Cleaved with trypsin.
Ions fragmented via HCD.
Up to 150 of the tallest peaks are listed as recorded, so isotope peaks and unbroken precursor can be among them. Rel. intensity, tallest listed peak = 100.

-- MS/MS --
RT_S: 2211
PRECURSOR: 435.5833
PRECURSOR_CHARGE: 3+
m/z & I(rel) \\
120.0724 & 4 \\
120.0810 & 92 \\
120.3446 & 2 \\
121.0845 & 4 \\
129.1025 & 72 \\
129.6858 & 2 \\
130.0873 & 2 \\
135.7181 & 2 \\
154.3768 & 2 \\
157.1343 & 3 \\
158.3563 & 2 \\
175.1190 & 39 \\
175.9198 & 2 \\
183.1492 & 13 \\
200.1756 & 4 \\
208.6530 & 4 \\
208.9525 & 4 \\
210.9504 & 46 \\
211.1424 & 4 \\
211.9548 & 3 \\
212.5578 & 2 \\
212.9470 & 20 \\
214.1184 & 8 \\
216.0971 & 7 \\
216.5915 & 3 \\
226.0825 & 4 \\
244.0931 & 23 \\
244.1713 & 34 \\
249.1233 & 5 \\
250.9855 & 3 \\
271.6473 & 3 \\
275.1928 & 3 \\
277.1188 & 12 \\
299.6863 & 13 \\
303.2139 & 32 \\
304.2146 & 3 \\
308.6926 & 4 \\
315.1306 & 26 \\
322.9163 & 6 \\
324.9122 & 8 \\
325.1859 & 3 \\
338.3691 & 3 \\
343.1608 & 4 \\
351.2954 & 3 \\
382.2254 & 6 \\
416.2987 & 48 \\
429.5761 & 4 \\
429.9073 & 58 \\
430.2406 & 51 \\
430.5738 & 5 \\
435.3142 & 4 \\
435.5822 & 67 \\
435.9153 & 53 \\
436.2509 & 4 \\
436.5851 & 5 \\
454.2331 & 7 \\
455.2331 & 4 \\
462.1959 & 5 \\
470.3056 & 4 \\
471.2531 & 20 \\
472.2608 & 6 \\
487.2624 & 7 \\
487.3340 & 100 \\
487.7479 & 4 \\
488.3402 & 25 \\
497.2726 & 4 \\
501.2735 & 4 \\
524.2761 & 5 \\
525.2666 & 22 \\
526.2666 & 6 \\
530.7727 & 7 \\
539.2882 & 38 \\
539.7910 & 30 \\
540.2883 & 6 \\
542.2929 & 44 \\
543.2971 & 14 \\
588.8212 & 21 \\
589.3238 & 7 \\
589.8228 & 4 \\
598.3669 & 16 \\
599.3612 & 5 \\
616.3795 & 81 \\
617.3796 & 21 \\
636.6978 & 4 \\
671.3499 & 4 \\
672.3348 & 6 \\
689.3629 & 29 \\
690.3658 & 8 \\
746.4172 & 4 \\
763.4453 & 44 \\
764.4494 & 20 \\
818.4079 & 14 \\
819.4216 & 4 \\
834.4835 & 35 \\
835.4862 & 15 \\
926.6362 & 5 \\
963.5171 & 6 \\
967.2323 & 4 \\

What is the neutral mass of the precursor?
Mass (neutral) 1303.728 Da, computed as (m/z − 1.00728) × 3.

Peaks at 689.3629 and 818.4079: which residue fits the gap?
Measured gap 129.0450 versus residue mass 129.0426: a match to glutamate (E).

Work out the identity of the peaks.
175.1190 y1, 303.2139 y2, 416.2987 y3, 208.6530 y3^2, 487.3340 y4, 244.1713 y4^2, 616.3795 y5, 308.6926 y5^2, 763.4453 y6, 382.2254 y6^2, 834.4835 y7, 963.5171 y8, 539.2882 y9^2, 588.8212 y10^2, 471.2531 b4, 542.2929 b5, 271.6473 b5^2, 689.3629 b6, 818.4079 b7, 470.3056 y4-NH3, 598.3669 y5-H2O, 299.6863 y5-H2O^2, 746.4172 y6-NH3, 530.7727 y9-NH3^2, 211.1424 b2-NH3, 325.1859 b3-NH3, 454.2331 b4-NH3, 525.2666 b5-NH3, 671.3499 b6-H2O, 672.3348 b6-NH3, 200.1756 a2, 429.5761 precursor-H2O^3, 429.9073 precursor-NH3^3, 435.5822 precursor^3, 214.1184 int(VN), 216.0971 int(NE-CO), 226.0825 int(NE-H2O), 244.0931 int(NE), 249.1233 int(FE-CO), 277.1188 int(FE), 315.1306 int(NEA), 343.1608 int(VNE), 462.1959 int(NEAF), 120.0810 F immonium, 121.0845 F immonium isotope, 304.2146 y2 isotope, 430.2406 precursor-NH3^3 isotope, 430.5738 precursor-NH3^3 2nd isotope, 435.9153 precursor^3 isotope, 436.2509 precursor^3 2nd isotope, 436.5851 precursor^3 3rd isotope, 455.2331 b4-NH3 isotope, 472.2608 b4 isotope, 488.3402 y4 isotope, 526.2666 b5-NH3 isotope, 539.7910 y9^2 isotope, 540.2883 y9^2 2nd isotope, 543.2971 b5 isotope, 589.3238 y10^2 isotope, 589.8228 y10^2 2nd isotope, 617.3796 y5 isotope, 690.3658 b6 isotope, 764.4494 y6 isotope, 835.4862 y7 isotope

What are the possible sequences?
KVNEAFEALKR, 0.99